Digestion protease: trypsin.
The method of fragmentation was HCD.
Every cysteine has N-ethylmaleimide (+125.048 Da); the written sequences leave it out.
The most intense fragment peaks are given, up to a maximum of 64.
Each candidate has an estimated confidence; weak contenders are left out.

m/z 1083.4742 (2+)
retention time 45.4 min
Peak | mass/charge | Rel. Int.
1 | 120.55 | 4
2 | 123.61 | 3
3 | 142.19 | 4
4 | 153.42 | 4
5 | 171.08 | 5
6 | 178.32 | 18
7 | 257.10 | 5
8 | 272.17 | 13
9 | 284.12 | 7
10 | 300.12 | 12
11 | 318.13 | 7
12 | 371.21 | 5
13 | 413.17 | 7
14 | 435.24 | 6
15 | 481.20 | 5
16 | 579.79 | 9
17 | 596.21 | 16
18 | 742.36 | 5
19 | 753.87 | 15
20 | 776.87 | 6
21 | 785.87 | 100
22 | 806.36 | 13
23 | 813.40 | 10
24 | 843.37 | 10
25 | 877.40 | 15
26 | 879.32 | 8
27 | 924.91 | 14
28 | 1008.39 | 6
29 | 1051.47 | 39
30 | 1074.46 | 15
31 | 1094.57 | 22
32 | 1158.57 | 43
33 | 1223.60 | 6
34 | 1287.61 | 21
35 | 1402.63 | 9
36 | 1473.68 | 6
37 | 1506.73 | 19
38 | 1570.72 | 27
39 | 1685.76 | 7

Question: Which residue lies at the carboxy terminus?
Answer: Arginine, R.

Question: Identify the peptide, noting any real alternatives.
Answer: TSEYDPADEPALASM(ox)HYPR
Reliability: high
Alternatives: none found

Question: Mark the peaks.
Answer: {"785.87": "y14 2+", "1158.57": "y10", "1051.47": "precursor-CH4SO 2+", "1570.72": "y14", "1094.57": "y10-CH4SO", "1287.61": "y11", "1506.73": "y14-CH4SO", "596.21": "b5", "753.87": "y14-CH4SO 2+", "1074.46": "precursor-H2O 2+", "877.40": "y7", "924.91": "y16 2+", "272.17": "y2", "806.36": "y6", "300.12": "b3-H2O", "843.37": "y15 2+", "1402.63": "y12", "579.79": "y10 2+", "879.32": "b8", "318.13": "b3", "284.12": "DPA internal", "1685.76": "y15", "1473.68": "y13", "435.24": "y3", "1223.60": "y11-CH4SO", "1008.39": "b9", "776.87": "y14-H2O 2+", "171.08": "b2-H2O"}